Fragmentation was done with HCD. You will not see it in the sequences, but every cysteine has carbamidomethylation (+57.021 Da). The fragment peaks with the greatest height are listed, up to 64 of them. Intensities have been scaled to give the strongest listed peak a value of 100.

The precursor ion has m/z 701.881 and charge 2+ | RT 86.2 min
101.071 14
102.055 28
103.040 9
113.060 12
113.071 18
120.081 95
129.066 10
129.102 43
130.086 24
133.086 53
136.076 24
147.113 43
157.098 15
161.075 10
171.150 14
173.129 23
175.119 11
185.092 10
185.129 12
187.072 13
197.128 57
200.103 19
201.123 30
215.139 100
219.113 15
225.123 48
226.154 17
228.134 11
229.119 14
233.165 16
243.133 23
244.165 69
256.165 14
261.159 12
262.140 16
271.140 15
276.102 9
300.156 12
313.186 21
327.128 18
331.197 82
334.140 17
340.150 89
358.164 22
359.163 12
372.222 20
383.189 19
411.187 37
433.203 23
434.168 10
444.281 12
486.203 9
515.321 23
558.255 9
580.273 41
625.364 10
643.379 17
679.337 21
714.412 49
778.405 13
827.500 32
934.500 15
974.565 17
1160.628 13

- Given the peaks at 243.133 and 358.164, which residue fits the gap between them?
  The gap comes to 115.031. The residue that fits is aspartate (D), residue mass 115.027.

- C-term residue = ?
  Lysine (K).

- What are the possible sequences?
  {"ELDAFLAQALSPK": 0.99}

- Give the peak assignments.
  101.071 -> Imm-Q, 102.055 -> a1, 120.081 -> Imm-F, 129.102 -> y1-18, 130.086 -> y1-17, 147.113 -> y1, 157.098 -> internal SP-28, 173.129 -> internal LS-28, 185.092 -> internal SP, 185.129 -> internal LA, 187.072 -> internal DA, 200.103 -> internal AQ, 201.123 -> internal LS, 215.139 -> a2, 219.113 -> internal AF, 225.123 -> b2-18, 226.154 -> y2-18, 229.119 -> internal LD, 233.165 -> internal FL-28, 243.133 -> b2, 244.165 -> y2, 261.159 -> internal FL, 271.140 -> internal AQA, 300.156 -> internal LDA, 313.186 -> y3-18, 331.197 -> y3, 334.140 -> internal DAF, 340.150 -> b3-18, 358.164 -> b3, 411.187 -> b4-18, 444.281 -> y4, 515.321 -> y5, 558.255 -> b5-18, 625.364 -> y6-18, 643.379 -> y6, 714.412 -> y7, 827.500 -> y8, 974.565 -> y9, 1160.628 -> y11

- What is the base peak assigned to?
  The annotation at m/z 215.139 is a2, which stands for the first 2 residues (EL), charge 1+, minus CO.

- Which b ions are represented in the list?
  b2 and b3.

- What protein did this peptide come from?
  Constitutive coactivator of PPAR-gamma-like protein 1 (FAM120A, Q9NZB2), residues 735 to 747.